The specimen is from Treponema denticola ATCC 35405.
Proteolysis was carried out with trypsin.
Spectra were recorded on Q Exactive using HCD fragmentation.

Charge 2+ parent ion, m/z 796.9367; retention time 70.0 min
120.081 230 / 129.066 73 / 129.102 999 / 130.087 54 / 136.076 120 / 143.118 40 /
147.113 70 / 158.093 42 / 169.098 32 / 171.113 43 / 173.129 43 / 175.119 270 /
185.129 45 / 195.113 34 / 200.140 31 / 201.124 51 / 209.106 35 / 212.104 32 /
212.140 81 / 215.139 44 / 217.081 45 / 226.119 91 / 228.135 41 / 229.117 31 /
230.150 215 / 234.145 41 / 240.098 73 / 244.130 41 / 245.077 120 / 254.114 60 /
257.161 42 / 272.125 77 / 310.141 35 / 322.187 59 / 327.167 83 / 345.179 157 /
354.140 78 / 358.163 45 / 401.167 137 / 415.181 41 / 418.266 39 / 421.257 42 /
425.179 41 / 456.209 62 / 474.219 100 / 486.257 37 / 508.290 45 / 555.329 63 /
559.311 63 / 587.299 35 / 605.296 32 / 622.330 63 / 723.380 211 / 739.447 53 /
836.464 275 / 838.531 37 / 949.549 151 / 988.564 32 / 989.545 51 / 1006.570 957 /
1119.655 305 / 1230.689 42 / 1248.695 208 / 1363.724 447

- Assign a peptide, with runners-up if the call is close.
  TKDEIGLLTNSFVR
Chance of being right: 99%

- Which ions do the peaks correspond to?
  120.081: immonium F
143.118: internal IG-CO
158.093: y1-NH3
171.113: internal IG
175.119: y1
212.140: b2-H2O
215.139: internal LT
217.081: internal DE-CO
230.150: b2
244.130: internal KD
245.077: internal DE
257.161: y2-NH3
327.167: b3-H2O
345.179: b3
358.163: internal DEI
415.181: internal DEIG
421.257: y3
456.209: b4-H2O
474.219: b4
486.257: internal KDEI
508.290: y4
559.311: a5
587.299: b5
622.330: y5
723.380: y6
836.464: y7
949.549: y8
988.564: y9-H2O
989.545: y9-NH3
1006.570: y9
1119.655: y10
1230.689: y11-H2O
1248.695: y11
1363.724: y12

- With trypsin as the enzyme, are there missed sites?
  Count: 1. Location: after K2.

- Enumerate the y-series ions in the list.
  y1, y3, y4, y5, y6, y7, y8, y9, y10, y11 and y12.